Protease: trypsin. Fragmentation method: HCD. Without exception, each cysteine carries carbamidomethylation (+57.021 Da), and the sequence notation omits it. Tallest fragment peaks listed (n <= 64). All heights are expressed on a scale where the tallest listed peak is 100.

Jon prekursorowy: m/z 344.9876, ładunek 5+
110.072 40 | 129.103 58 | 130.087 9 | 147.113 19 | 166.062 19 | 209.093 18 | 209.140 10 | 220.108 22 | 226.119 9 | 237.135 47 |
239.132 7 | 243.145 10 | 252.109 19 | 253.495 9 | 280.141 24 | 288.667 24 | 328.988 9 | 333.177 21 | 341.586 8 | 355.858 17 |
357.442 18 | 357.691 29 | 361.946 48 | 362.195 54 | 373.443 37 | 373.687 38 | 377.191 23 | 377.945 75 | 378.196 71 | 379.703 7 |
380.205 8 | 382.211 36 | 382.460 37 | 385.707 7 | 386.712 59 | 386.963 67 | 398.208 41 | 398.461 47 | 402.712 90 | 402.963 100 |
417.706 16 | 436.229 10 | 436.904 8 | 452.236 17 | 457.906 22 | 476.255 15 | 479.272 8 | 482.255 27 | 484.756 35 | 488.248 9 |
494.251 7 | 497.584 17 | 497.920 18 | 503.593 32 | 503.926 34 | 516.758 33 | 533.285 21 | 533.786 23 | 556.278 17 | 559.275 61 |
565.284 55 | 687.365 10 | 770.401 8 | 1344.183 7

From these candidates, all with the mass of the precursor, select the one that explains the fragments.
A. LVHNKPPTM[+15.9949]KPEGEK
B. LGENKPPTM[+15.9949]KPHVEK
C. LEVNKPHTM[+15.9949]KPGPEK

Select A (LVHNKPPTM[+15.9949]KPEGEK). b and y ions matched: 11 for A, 1 for B and 2 for C.

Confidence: secure
Marked peaks: 110.072 imm(H), 129.103 y1-H2O, 130.087 y1-NH3, 147.113 y1, 280.141 y5^2+, 333.177 y3, 341.586 prec-NH3^5+, 377.191 y10^3+, 380.205 int HNK, 385.707 y7-CH4SO^2+, 417.706 y7^2+, 457.906 y12^3+, 479.272 int VHNK, 484.756 y9-CH4SO^2+, 503.593 y13^3+, 503.926 y13^3+ isotope, 516.758 y9^2+, 533.285 y10-CH4SO^2+, 533.786 y10-CH4SO^2+ isotope, 556.278 y10-H2O^2+, 559.275 y5, 565.284 y10^2+, 687.365 y6